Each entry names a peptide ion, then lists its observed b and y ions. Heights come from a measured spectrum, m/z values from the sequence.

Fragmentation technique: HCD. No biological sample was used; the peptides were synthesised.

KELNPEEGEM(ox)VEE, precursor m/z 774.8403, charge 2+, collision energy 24
[148.060,0.130](y1) [258.145,0.030](b2) [277.103,0.390](y2) [371.229,0.200](b3) [376.171,0.210](y3) [485.272,0.550](b4)
[513.741,0.110](b9++) [523.207,0.110](y4) [582.325,0.030](b5) [587.258,1.000](b10++) [636.792,0.550](b11++) [652.249,0.020](y5)
[701.314,0.710](b12++) [709.271,0.100](y6) [711.367,0.190](b6) [838.313,0.070](y7) [840.410,0.350](b7) [897.431,0.050](b8)
[967.356,0.020](y8) [1026.474,0.270](b9) [1064.409,0.450](y9) [1173.509,0.440](b10) [1178.452,0.060](y10) [1272.578,0.500](b11)
[1401.620,0.040](b12)

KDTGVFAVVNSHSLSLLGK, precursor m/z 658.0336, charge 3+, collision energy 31
[147.113,0.555](y1) [159.113,0.056](y3++) [204.134,1.000](y2) [244.129,0.333](b2) [317.218,0.445](y3) [345.177,0.167](b3)
[360.190,0.167](b7++) [409.724,0.056](b8++) [427.758,0.222](y8++) [430.302,0.111](y4) [459.258,0.056](b9++) [471.274,0.222](y9++)
[501.267,0.222](b5) [517.334,0.167](y5) [528.296,0.167](y10++) [577.830,0.222](y11++) [627.364,0.167](y12++) [628.325,0.111](b12++)
[630.419,0.167](y6) [648.335,0.167](b6) [662.883,0.111](y13++) [671.841,0.111](b13++) [717.451,0.555](y7) [719.372,0.555](b7)
[728.383,0.167](b14++) [736.417,0.389](y14++) [771.899,0.222](b15++) [814.462,0.222](y16++) [818.441,0.445](b8) [828.441,0.167](b16++)
[854.509,0.222](y8) [864.986,0.333](y17++) [884.983,0.111](b17++) [913.494,0.111](b18++) [917.509,0.167](b9) [922.499,0.333](y18++)
[941.541,0.278](y9) [1031.552,0.056](b10) [1055.584,0.445](y10) [1118.584,0.056](b11) [1154.653,0.278](y11) [1253.721,0.111](y12)
[1324.758,0.056](y13)

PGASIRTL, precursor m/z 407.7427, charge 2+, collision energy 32
[132.102,0.010](y1) [155.081,0.160](b2) [226.119,0.040](b3) [389.251,0.030](y3) [502.335,0.040](y4) [589.367,0.160](y5)
[660.404,0.230](y6) [717.425,1.000](y7)

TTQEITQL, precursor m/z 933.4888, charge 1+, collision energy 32
[203.103,0.080](b2) [260.160,0.110](y2) [331.161,0.160](b3) [361.208,0.120](y3) [460.204,1.000](b4) [573.288,0.200](b5)
[674.336,0.070](b6)

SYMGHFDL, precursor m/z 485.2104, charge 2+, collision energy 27
[132.102,0.090](y1) [247.129,0.030](y2) [251.103,0.340](b2) [360.163,0.030](y6++) [394.197,0.020](y3) [419.663,0.020](b7++)
[441.694,0.080](y7++) [531.256,0.110](y4) [576.224,0.010](b5) [588.278,0.170](y5) [719.318,1.000](y6) [723.292,0.020](b6)
[838.319,0.120](b7) [882.381,0.060](y7)

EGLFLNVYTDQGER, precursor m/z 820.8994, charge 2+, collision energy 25
[175.119,0.040](y1) [187.071,0.110](b2) [300.155,0.320](b3) [304.162,0.010](y2) [361.183,0.090](y3) [447.224,0.200](b4)
[489.242,0.150](y4) [541.249,0.010](y9++) [560.308,0.110](b5) [597.791,0.020](y10++) [604.269,0.130](y5) [671.325,0.070](y11++)
[674.351,0.050](b6) [705.316,0.340](y6) [727.867,0.020](y12++) [773.419,0.110](b7) [868.380,1.000](y7) [936.483,0.020](b8)
[967.448,0.310](y8) [1081.491,0.710](y9) [1194.575,0.330](y10) [1341.643,0.130](y11)

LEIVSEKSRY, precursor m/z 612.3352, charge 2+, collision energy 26
[182.081,0.030](y1) [243.134,0.930](b2) [338.182,0.030](y2) [356.218,0.510](b3) [385.196,0.090](y6++) [425.214,0.140](y3)
[434.730,0.280](y7++) [455.286,0.090](b4) [491.272,1.000](y8++) [542.318,0.020](b5) [553.309,0.200](y4) [555.793,0.320](y9++)
[671.361,0.030](b6) [682.352,0.180](y5) [769.384,0.940](y6) [868.452,0.610](y7) [886.488,0.010](b8) [981.536,0.360](y8)
[1110.579,0.050](y9)

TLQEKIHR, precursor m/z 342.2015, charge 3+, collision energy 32
[156.593,0.030](y2++) [175.119,0.860](y1) [213.135,0.020](y3++) [215.139,0.060](b2) [277.182,0.130](y4++) [312.178,1.000](y2)
[341.703,0.040](y5++) [405.733,0.030](y6++) [425.262,0.780](y3) [462.275,0.060](y7++) [553.357,0.640](y4) [682.399,0.500](y5)
[810.458,0.090](y6)

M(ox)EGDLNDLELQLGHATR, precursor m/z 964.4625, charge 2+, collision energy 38
[175.119,0.300](y1) [276.167,0.190](y2) [277.085,0.460](b2) [334.107,0.160](b3) [347.204,0.280](y3) [449.134,0.620](b4)
[484.263,0.290](y4) [541.284,0.830](y5) [562.218,0.060](b5) [654.368,0.640](y6) [782.427,0.620](y7) [791.288,0.040](b7)
[895.511,1.000](y8) [1024.553,0.790](y9) [1137.637,0.690](y10) [1252.664,0.430](y11) [1366.707,0.420](y12) [1479.791,0.120](y13)
[1651.840,0.040](y15)

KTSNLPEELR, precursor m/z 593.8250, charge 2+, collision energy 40
[175.119,0.454](y1) [230.150,0.068](b2) [288.203,0.625](y2) [317.182,0.045](b3) [322.174,0.045](y5++) [417.246,0.193](y3)
[431.225,0.011](b4) [544.309,0.034](b5) [546.288,0.068](y4) [643.341,1.000](y5) [756.425,0.193](y6) [870.468,0.148](y7)
[957.500,0.534](y8) [1058.548,0.466](y9)

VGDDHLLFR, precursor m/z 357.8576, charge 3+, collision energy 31
[157.097,0.030](b2) [175.119,0.390](y1) [322.187,0.290](y2) [343.211,0.530](y5++) [400.724,0.320](y6++) [435.271,0.890](y3)
[449.227,0.050](b8++) [458.238,0.150](y7++) [486.749,0.830](y8++) [524.210,0.020](b5) [548.355,1.000](y4) [685.414,0.160](y5)
[800.441,0.080](y6)